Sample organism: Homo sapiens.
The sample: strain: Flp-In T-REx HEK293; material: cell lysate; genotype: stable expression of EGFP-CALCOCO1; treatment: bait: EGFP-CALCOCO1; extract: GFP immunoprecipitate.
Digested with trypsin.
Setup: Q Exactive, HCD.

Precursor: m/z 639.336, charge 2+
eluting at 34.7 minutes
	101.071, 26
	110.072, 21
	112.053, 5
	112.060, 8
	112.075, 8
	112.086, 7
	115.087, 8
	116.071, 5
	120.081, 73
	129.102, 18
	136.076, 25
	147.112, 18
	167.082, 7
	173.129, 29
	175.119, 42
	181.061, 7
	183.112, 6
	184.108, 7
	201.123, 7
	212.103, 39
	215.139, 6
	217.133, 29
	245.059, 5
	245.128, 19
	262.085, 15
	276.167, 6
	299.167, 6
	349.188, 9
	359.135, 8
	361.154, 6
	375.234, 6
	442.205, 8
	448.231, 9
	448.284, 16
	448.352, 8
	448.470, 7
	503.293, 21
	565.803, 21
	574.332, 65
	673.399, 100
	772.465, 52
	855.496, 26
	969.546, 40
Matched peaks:
175.119 → y_1 +R
276.167 → y_2 +T
375.234 → y_3 +V
503.293 → y_4 +Q
574.332 → y_5 +A
673.399 → y_6 +V
772.465 → y_7 +V
565.803 → y_10 2+ +PNM[Oxidation]
245.128 → b_2 +FP
969.546 → y_9-CH4SO
442.205 → b_4-CH4SO
217.133 → a_2
173.129 → internal VT-CO
183.112 → internal VT-H2O
184.108 → internal PN-CO
201.123 → internal VT
212.103 → internal PN
262.085 → internal NM[Oxidation]
361.154 → internal NM[Oxidation]V
101.071 → immonium Q
112.086 → immonium R-NH3
120.081 → immonium F
First choice: FPNM[Oxidation]VVAQVTR (prob. 99%)
Intensity explained: 73%
Cleavages seen: 9 of 10
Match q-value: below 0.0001
Protein match: General transcription factor IIH subunit 4 (GTF2H4, Q92759)
Location: 338-348
Observed mass: 1276.657 Da
Residues the ladder does not order: N3-M4